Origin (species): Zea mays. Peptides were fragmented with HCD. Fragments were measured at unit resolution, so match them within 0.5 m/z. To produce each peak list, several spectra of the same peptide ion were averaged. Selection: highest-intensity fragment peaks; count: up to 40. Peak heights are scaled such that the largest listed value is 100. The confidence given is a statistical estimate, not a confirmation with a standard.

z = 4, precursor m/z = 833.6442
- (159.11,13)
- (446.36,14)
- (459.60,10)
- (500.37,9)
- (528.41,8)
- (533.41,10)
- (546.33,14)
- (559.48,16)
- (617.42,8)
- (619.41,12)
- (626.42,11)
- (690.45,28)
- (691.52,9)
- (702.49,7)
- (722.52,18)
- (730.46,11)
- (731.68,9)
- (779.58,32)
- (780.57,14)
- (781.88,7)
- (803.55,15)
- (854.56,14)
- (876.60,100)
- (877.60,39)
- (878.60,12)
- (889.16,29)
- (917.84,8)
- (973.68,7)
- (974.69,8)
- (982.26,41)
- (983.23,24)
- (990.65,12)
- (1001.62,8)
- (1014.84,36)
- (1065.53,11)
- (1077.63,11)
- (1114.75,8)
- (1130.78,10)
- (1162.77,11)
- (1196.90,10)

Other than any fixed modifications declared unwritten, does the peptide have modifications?
Yes - oxidation on M2 and oxidation on M9.

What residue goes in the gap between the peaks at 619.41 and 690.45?
Subtraction gives 71.04, which matches the residue mass of alanine (A) (71.04).

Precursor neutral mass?
Using (m/z − 1.00728) × 4, the mass is 3330.548 Da.

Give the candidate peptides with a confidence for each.
RM[+15.9949]DVTALDM[+15.9949]LQFHWWEYSNPGYLDALK
Match probability: 95%
Alternative assignments: none close

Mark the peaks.
446.36 [y4], 559.48 [y5 +L], 722.52 [y6 +Y], 779.58 [y7 +G], 876.60 [y8 +P], 990.65 [y9 +N], 1077.63 [y10 +S], 619.41 [b5], 690.45 [b6 +A], 803.55 [b7 +L], 1065.53 [b9 +DM[+15.9949]], 533.41 [b9²⁺], 889.16 [b14²⁺], 982.26 [b15²⁺ +W], 500.37 [b4-H2O], 1162.77 [b18-H2O²⁺], 159.11 [immonium W], 691.52 [b6 M+1], 780.57 [y7 M+1], 877.60 [y8 M+1]

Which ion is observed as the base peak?
m/z 876.60, ion y8, the last 8 residues (PGYLDALK), charge 1+.

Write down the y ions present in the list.
y4, y5, y6, y7, y8, y9 and y10.